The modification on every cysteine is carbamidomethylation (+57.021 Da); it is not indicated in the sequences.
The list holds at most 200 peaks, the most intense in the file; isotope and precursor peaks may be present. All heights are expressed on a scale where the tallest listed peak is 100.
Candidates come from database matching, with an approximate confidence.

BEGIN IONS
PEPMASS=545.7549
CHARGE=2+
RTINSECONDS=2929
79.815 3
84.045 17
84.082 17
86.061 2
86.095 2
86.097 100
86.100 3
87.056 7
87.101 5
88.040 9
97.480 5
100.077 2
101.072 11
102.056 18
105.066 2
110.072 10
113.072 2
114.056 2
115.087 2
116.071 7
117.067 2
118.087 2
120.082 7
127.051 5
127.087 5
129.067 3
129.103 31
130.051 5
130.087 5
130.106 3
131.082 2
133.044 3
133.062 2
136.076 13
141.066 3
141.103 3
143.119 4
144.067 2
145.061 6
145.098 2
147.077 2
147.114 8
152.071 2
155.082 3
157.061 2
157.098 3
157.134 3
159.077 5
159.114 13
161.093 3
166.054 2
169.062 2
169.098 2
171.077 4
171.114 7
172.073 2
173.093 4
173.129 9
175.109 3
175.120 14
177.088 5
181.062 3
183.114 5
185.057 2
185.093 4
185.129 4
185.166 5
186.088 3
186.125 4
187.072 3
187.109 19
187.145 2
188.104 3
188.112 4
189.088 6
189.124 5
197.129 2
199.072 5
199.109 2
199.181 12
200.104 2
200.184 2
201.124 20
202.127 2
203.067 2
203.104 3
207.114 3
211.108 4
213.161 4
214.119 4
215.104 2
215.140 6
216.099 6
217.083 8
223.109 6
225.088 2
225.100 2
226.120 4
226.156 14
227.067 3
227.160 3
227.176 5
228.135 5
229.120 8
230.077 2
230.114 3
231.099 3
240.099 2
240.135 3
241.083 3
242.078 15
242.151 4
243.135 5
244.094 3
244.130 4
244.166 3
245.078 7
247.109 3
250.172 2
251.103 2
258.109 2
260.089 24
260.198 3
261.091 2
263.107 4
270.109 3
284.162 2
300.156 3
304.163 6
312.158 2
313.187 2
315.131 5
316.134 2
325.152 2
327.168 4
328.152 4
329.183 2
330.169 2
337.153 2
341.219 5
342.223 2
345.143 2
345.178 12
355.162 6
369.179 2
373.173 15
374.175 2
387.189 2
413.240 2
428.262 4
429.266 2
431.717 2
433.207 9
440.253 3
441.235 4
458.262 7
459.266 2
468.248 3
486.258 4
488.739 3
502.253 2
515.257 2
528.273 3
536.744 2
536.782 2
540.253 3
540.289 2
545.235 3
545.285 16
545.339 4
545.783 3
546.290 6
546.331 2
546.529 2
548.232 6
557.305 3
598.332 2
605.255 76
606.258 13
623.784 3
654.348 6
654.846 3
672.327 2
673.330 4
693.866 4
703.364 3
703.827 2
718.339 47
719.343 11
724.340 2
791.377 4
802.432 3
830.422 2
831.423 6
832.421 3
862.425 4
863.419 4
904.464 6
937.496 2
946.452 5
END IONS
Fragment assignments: 175.120: y1 +R, 304.163: y2 +E, 433.207: y3 +E, 548.232: y4 +D, 605.255: y5 +G, 718.339: y6 +L, 831.423: y7 +L, 946.452: y8 +D, 145.061: b2 +GS, 260.089: b3 +D, 373.173: b4 +L, 486.258: b5 +L, 127.051: b2-18, 242.078: b3-18, 355.162: b4-18, 468.248: b5-18, 117.067: a2, 345.178: a4, 458.262: a5, 84.045: E-18 immonium, 86.097: L/I immonium, 88.040: D immonium, 102.056: E immonium, 87.101: L/I immonium+i, 261.091: b3+i, 374.175: b4+i, 459.266: a5+i, 606.258: y5+i, 719.343: y6+i, 832.421: y7+i
Likeliest peptide: GSDLLGDEER (confident)
Mods: none; Error: +1.3 ppm; Intensity explained: 40%; Cleavages seen: 8 of 9; Precursor neutral mass: 1089.495 Da; Residues the ladder does not order: G1-S2

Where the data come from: Sample details: organism: Montipora capitata; material: skeletal matrix; treatment: non-bleached. enzyme=trypsin. Mass spectrometer Q Exactive, fragmentation HCD.